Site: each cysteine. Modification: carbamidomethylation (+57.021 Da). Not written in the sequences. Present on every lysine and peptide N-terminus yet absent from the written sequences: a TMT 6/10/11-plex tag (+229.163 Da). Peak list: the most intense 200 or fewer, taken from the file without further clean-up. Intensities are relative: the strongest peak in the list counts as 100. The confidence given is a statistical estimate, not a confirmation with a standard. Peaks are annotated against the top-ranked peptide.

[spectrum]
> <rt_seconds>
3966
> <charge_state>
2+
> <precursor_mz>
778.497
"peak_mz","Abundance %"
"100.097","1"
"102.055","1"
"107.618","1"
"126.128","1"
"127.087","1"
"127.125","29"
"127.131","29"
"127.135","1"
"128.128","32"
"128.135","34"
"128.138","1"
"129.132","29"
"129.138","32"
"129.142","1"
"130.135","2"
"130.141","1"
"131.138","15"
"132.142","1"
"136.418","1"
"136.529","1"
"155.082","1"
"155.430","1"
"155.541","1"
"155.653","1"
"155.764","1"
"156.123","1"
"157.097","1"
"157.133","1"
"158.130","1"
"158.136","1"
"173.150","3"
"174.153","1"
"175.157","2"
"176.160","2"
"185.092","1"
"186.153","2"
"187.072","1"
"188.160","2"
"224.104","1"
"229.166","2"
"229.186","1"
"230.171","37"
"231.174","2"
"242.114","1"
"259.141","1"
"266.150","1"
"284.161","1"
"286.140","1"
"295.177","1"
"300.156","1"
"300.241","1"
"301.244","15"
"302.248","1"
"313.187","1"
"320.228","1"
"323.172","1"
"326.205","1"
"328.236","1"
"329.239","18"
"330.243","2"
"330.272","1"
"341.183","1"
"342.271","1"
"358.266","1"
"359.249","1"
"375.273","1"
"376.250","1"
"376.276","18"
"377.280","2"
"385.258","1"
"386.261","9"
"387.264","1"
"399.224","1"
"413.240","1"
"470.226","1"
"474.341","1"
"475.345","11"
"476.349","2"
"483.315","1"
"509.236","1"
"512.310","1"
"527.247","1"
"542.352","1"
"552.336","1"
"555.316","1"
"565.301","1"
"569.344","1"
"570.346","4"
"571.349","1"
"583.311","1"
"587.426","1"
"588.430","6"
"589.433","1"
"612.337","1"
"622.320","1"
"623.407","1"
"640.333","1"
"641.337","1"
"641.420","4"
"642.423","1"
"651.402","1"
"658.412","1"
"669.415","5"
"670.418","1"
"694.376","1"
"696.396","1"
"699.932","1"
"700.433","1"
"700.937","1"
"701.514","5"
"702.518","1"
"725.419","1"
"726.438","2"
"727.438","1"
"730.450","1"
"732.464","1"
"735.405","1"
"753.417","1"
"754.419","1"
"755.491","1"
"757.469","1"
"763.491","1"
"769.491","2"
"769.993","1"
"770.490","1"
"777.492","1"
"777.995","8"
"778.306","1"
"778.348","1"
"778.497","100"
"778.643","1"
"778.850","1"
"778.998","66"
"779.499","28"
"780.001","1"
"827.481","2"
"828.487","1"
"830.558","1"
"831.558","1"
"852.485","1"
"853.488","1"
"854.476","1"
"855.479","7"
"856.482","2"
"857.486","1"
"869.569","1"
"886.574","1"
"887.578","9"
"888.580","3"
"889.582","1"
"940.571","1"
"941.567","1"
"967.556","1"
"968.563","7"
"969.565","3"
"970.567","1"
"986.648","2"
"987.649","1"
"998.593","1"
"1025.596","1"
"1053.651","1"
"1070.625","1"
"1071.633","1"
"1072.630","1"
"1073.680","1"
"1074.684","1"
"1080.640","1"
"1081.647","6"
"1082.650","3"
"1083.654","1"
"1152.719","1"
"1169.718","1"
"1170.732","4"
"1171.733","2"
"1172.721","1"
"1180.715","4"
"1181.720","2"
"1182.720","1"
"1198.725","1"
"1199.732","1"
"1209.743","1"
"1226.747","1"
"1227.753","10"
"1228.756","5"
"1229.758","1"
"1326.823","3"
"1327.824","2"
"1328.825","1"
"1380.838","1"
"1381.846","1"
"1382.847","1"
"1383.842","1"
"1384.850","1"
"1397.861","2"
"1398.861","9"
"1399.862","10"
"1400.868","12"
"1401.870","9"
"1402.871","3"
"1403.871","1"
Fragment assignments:
| m/z | ion |
|---|---|
| 376.276 | y1 |
| 475.345 | y2 |
| 588.430 | y3 |
| 701.514 | y4 |
| 830.558 | y5 |
| 887.578 | y6 |
| 986.648 | y7 |
| 1073.680 | y8 |
| 1170.732 | y9 |
| 1227.753 | y10 |
| 329.239 | b1 |
| 386.261 | b2 |
| 483.315 | b3 |
| 570.346 | b4 |
| 669.415 | b5 |
| 726.438 | b6 |
| 855.479 | b7 |
| 968.563 | b8 |
| 1081.647 | b9 |
| 1180.715 | b10 |
| 359.249 | y1-NH3 |
| 869.569 | y6-H2O |
| 1152.719 | y9-H2O |
| 1209.743 | y10-H2O |
| 552.336 | b4-H2O |
| 651.402 | b5-H2O |
| 301.244 | a1 |
| 358.266 | a2 |
| 542.352 | a4 |
| 641.420 | a5 |
| 827.481 | a7 |
| 940.571 | a8 |
| 1053.651 | a9 |
| 769.491 | precursor-H2O++ |
| 778.497 | precursor++ |
| 127.087 | int(GP-CO) |
| 155.082 | int(GP) |
| 157.097 | int(VG) |
| 185.092 | int(PS) |
| 187.072 | int(GE) |
| 224.104 | int(GPS-H2O) |
| 242.114 | int(GPS) |
| 266.150 | int(PSV-H2O) |
| 284.161 | int(PSV) |
| 286.140 | int(VGE) |
| 300.156 | int(GEL) |
| 341.183 | int(GPSV) |
| 399.224 | int(VGEL) |
| 413.240 | int(GELI) |
| 470.226 | int(PSVGE) |
| 583.311 | int(PSVGEL) |
| 102.055 | Imm-E |
| 230.171 | intact tag |
| 126.128 | reporter ion |
| 127.125 | reporter ion |
| 127.131 | reporter ion |
| 127.135 | reporter ion |
| 128.128 | reporter ion |
| 128.135 | reporter ion |
| 128.138 | reporter ion |
| 129.132 | reporter ion |
| 129.138 | reporter ion |
| 129.142 | reporter ion |
| 130.135 | reporter ion |
| 130.141 | reporter ion |
| 131.138 | reporter ion |
| 132.142 | reporter ion isotope |
| 231.174 | intact tag isotope |
| 302.248 | a1 isotope |
| 330.243 | b1 isotope |
| 377.280 | y1 isotope |
| 387.264 | b2 isotope |
| 476.349 | y2 isotope |
| 571.349 | b4 isotope |
| 589.433 | y3 isotope |
| 642.423 | a5 isotope |
| 670.418 | b5 isotope |
| 702.518 | y4 isotope |
| 727.438 | b6 isotope |
| 769.993 | precursor-H2O++ isotope |
| 770.490 | precursor-H2O++ 2nd isotope |
| 778.998 | precursor++ isotope |
| 779.499 | precursor++ 2nd isotope |
| 780.001 | precursor++ 3rd isotope |
| 828.487 | a7 isotope |
| 831.558 | y5 isotope |
| 856.482 | b7 isotope |
| 857.486 | b7 2nd isotope |
| 888.580 | y6 isotope |
| 889.582 | y6 2nd isotope |
| 941.567 | a8 isotope |
| 969.565 | b8 isotope |
| 970.567 | b8 2nd isotope |
| 987.649 | y7 isotope |
| 1074.684 | y8 isotope |
| 1082.650 | b9 isotope |
| 1083.654 | b9 2nd isotope |
| 1171.733 | y9 isotope |
| 1181.720 | b10 isotope |
| 1182.720 | b10 2nd isotope |
| 1228.756 | y10 isotope |
| 1229.758 | y10 2nd isotope |
Proposed peptide: VGPSVGELIVK 99%
Modifications: only the fixed ones
Calculated mass: 1554.9751 Da
Intensity explained: 86%
Cleavages seen: 10 of 10
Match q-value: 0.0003
Observed mass: 1554.979 Da

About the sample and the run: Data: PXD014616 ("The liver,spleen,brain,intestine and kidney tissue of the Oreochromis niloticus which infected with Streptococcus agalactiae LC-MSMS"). Sample origin: Oreochromis niloticus niloticus. Sample conditions: fraction: 5. Digest: trypsin. Instrument: Q Exactive, HCD.